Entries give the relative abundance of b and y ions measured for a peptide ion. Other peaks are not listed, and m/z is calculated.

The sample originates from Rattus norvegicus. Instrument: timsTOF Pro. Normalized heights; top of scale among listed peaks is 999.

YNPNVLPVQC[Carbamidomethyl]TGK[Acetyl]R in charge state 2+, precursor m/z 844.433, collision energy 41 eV
278.11 221 b2
489.21 386 b4
503.29 287 y4
588.28 354 b5
663.32 270 y5
701.36 333 b6
791.38 480 y6
798.41 42 b7
890.45 238 y7
897.48 81 b8
987.50 999 y8
1100.59 287 y9
1185.57 105 b10
1199.66 203 y10
1313.70 91 y11
1410.75 368 y12

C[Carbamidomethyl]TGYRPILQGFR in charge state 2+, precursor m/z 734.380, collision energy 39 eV
322.19 341 y2
379.21 999 y3
507.27 594 y4
620.35 797 y5
638.27 847 b5
733.44 557 y6
735.32 847 b6
830.49 607 y7
848.41 911 b7
961.49 784 b8
1089.55 480 b9

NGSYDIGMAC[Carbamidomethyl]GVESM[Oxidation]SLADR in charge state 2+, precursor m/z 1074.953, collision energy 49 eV
259.10 999 b3
537.19 574 b5
650.28 962 b6
707.30 287 b7
795.37 426 y7
838.34 500 b8
924.41 416 y8
1023.48 647 y9
1069.41 481 b10
1080.50 240 y10
1225.50 518 b12
1240.53 351 y11
1311.57 490 y12
1442.61 185 y13
1612.71 278 y15

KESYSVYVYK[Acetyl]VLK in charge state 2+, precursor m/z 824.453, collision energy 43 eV
260.20 623 y2
345.18 478 b3
359.27 999 y3
508.24 461 b4
529.37 675 y4
595.27 726 b5
692.43 487 y5
694.34 495 b6
791.50 555 y6
857.40 529 b7
954.57 794 y7
956.47 410 b8
1053.63 470 y8
1119.54 470 b9
1140.67 470 y9
1289.64 324 b10
1303.73 546 y10
1388.71 743 b11
1390.76 580 y11
1501.79 205 b12
1519.80 606 y12